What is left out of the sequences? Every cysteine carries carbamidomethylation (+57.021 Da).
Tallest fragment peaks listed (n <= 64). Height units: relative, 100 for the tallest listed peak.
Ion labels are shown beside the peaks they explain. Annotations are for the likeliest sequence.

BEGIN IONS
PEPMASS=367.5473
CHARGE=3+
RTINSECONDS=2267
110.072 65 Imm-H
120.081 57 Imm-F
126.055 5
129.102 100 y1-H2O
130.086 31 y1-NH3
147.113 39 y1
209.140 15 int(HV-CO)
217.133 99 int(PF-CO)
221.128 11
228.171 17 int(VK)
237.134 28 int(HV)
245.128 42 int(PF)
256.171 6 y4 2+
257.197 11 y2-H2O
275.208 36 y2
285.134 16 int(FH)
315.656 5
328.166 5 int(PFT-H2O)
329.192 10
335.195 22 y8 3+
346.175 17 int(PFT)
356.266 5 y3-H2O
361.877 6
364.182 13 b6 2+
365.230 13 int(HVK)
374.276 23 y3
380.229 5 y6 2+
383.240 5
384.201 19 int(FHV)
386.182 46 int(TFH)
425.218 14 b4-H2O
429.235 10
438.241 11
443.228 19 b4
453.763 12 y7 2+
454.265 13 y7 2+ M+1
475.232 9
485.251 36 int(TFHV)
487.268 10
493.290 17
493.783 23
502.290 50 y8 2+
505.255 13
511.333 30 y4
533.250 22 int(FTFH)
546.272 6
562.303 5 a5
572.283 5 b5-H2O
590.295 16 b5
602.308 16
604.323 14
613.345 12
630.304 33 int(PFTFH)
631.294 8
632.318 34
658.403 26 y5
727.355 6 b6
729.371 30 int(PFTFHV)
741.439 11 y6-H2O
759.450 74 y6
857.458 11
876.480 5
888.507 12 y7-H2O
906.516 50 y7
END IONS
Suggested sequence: PPFTFHVKK (prob. 99%)
Modifications: none
Chemical formula: C55H81N13O11
Monoisotopic mass: 1099.6179 Da
Mass error: +2.0 ppm
Matched intensity: 83%
Cleavages seen: 8 of 8
Protein match: Caveolae-associated protein 1 (CAVIN1, Q6NZI2)
Residues: 319-327
Organism: Homo sapiens
Measured neutral mass: 1099.620 Da

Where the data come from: Organism: Homo sapiens. Fragmentation by HCD.